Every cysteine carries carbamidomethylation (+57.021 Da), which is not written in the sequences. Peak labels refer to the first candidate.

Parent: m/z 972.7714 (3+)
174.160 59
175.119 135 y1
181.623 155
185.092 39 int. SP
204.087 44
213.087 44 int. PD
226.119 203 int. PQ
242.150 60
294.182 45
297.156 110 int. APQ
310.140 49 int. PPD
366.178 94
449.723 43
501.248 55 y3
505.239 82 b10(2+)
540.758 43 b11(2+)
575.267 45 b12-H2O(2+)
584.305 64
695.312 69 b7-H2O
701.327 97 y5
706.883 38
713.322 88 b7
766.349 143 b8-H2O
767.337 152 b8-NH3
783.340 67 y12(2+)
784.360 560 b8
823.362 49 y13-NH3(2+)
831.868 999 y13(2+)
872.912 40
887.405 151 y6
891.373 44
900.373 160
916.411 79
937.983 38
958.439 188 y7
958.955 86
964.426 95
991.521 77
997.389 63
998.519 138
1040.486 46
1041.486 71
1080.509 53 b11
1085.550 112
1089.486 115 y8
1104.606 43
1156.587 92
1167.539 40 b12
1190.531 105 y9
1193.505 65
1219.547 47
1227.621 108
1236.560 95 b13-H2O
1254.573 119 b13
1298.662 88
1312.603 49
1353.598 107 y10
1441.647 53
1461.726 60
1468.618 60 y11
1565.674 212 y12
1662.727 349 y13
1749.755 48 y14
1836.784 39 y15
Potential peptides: {"QSHTTSAAPQASSPPDYTMAWAEYYR": 0.99}
PTMs: none
Mass error: +3.5 ppm
Bonds covered: 16 of 25
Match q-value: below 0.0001
Order not shown by the fragments: Q1-A7, P9-Q10, A22-E23

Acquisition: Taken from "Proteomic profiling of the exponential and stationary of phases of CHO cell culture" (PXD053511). The sample is from Cricetulus griseus. Sample conditions: strain: CHO-K1GS (non-antibody producing); material: cell pellet; medium: CD FortiCHO with 4 mM L-glutamine; treatment: cycloheximide before harvest; dose: 100 µg/ml for 5 min; time: 96 h (exponential phase). For digestion, trypsin was used. Instrument and fragmentation method: Orbitrap Eclipse, HCD.